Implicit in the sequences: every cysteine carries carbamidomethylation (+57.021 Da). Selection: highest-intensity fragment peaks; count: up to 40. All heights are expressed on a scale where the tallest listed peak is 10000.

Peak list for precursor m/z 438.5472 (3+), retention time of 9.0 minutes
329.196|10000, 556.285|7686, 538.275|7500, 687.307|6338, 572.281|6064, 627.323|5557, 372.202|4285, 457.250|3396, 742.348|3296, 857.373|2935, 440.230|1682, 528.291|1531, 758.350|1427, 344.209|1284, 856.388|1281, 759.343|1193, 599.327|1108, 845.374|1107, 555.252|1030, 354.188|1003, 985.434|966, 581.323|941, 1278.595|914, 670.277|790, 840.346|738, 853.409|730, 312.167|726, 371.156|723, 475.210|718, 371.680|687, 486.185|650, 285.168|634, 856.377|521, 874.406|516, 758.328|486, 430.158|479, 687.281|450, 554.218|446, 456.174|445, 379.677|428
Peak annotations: y3 at 329.20, b5 at 556.29, b5-H2O at 538.28, y6 at 687.31, y5 at 572.28, b6 at 627.32, b3 at 372.20, y4 at 457.25, b7 at 742.35, b8 at 857.37, y4-NH3 at 440.23, a5 at 528.29, y7 at 758.35, a3 at 344.21, a6 at 599.33, y8 at 845.37, y5-NH3 at 555.25, b3-H2O at 354.19, b9 at 985.43, y6-NH3 at 670.28, b8-NH3 at 840.35, y3-NH3 at 312.17, y7-NH3 2+ at 371.16, b7 2+ at 371.68, int(PSADD) at 486.19, b2 at 285.17, int(ADDQ) at 430.16, int(DDQP) at 456.17, y7 2+ at 379.68
ID: RQSPSADDQPGR (99%)
Modifications: none
Molecular formula: C51H84N20O21
Matched intensity: 90%
Source protein: Uncharacterized protein (CHLRE_02g077200v5, A0A2K3E093)
Residues: 69-80
Taxon: Chlamydomonas reinhardtii
Neutral mass: 1312.620 Da
Residues the ladder does not order: R1-Q2, P10-R12

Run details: Organism(s): Chlamydomonas reinhardtii. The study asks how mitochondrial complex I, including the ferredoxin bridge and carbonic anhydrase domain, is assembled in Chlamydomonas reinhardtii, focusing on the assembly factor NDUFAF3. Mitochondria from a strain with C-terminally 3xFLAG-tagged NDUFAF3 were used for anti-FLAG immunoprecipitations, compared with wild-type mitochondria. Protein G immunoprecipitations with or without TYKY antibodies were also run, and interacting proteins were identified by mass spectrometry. The enzyme used for digestion was trypsin. Measurements were performed with Q Exactive as the instrument.